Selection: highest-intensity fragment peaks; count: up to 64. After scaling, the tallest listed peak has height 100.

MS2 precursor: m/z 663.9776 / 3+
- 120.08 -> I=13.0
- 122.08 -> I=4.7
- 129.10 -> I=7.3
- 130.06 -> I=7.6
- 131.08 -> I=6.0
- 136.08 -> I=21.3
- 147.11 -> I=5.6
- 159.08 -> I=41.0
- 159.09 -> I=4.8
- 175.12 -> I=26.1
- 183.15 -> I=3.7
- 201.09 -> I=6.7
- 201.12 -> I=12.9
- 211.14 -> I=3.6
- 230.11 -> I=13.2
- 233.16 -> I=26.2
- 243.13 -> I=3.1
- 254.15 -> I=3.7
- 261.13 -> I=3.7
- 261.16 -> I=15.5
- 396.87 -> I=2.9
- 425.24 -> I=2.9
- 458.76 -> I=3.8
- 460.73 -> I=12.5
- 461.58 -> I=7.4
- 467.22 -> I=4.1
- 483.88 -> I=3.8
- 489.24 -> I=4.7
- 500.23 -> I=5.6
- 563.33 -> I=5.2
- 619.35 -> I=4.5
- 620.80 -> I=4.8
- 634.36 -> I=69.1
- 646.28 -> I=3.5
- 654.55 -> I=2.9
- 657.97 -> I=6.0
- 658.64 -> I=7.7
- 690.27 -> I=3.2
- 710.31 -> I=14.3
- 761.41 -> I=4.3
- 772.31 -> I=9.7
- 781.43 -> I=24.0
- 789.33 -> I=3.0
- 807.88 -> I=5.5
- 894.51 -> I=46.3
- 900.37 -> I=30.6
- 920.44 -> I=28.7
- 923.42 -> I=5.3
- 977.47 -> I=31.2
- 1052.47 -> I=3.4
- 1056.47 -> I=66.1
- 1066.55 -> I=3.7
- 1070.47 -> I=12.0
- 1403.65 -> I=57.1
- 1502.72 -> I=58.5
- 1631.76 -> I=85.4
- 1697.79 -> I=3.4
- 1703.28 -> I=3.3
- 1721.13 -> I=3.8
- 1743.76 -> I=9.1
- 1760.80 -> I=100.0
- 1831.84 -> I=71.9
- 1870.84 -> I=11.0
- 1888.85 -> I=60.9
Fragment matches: -
Call: no peptide assigned
Neutral mass: 1988.911 Da

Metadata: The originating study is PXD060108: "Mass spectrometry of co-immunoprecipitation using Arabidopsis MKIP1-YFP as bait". Organism(s): Arabidopsis thaliana. Soluble leaf proteins immunoprecipitated with anti-YFP µMACS beads; TCA precipitation, microwave trypsin digestion, optional Phoenix cleanup; nanoAcquity C18 90-min gradient, Q Exactive DDA top12 HCD; MaxQuant. Experimental condition: strain: Col-0; extract: anti-YFP co-immunoprecipitate. Cleavage enzyme: trypsin. Spectrometer: Q Exactive. Multiply charged fragments may be listed at their singly charged m/z, since the data were charge-deconvoluted.